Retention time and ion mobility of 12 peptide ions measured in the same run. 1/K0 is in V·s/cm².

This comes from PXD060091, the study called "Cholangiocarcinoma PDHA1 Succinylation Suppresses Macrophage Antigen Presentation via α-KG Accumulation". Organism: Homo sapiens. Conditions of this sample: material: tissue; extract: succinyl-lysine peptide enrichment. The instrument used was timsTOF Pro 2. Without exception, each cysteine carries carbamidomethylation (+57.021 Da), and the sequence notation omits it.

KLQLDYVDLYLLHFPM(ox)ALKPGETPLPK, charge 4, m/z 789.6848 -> 1/K0 1.048, RT 54.1 min
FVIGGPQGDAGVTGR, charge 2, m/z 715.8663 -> 1/K0 0.970, RT 26.9 min
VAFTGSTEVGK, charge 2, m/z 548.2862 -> 1/K0 0.869, RT 15.8 min
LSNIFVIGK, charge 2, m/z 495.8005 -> 1/K0 0.811, RT 38.2 min
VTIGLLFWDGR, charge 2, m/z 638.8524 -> 1/K0 0.946, RT 55.7 min
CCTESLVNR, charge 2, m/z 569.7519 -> 1/K0 0.888, RT 10.5 min
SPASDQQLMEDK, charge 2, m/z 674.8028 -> 1/K0 0.957, RT 12.4 min
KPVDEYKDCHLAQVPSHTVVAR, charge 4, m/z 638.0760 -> 1/K0 0.892, RT 16.3 min
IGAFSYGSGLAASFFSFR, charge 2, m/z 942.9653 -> 1/K0 1.134, RT 59.1 min
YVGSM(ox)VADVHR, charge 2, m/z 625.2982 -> 1/K0 0.953, RT 9.8 min
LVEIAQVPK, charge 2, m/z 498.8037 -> 1/K0 0.833, RT 25.3 min
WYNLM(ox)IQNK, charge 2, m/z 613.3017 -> 1/K0 0.925, RT 29.9 min